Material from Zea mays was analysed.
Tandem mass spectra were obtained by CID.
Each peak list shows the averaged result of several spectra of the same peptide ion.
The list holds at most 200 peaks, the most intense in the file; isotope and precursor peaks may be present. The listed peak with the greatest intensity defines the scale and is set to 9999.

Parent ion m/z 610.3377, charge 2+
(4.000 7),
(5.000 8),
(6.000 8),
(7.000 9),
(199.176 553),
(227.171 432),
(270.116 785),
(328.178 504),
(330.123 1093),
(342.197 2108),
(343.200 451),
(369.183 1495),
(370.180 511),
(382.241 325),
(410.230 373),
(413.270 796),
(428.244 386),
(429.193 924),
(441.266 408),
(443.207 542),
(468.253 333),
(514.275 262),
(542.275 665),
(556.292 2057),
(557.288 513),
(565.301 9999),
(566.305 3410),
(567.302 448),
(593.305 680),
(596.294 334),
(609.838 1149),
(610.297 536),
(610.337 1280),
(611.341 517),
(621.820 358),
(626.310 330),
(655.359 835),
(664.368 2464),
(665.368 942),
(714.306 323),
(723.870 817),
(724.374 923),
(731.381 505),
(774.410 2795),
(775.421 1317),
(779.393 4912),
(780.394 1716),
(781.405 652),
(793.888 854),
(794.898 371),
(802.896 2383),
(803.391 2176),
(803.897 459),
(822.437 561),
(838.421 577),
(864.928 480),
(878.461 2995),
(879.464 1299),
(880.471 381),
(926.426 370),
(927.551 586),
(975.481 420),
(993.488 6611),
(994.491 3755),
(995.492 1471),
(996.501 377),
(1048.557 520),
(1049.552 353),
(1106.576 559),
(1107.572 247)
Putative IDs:
1. LIDVDVPVVGGH: firm, 99%
Modifications: none | Formula: C55H90N14O17 | Calculated mass: 1218.6608 Da | Residues whose order the peaks leave open: G10-H12
Annotated peaks: y6 = 565.30 | y10 = 993.49 | y8 = 779.39 | y10 M+1 = 994.49 | y6 M+1 = 566.31 | y9 = 878.46 | y7 = 664.37 | b3 = 342.20 | b5 = 556.29 | y8 M+1 = 780.39 | y4 = 369.18 | y10 M+2 = 995.49 | y9 M+1 = 879.46 | precursor(2+) = 610.34 | internal DVD = 330.12 | y7 M+1 = 665.37 | internal DVDV = 429.19 | b6 = 655.36 | a4 = 413.27 | y3 = 270.12 | y8 M+2 = 781.41 | y11 = 1106.58 | a2 = 199.18 | internal IDVD = 443.21 | b5 M+1 = 557.29 | y4 M+1 = 370.18 | internal IDV = 328.18 | b3 M+1 = 343.20 | y6 M+2 = 567.30 | b2 = 227.17 | y10-H2O = 975.48 | b4 = 441.27 | y9 M+2 = 880.47 | y10 M+3 = 996.50 | internal PVVGG = 410.23 | y5 = 468.25 | y11 M+1 = 1107.57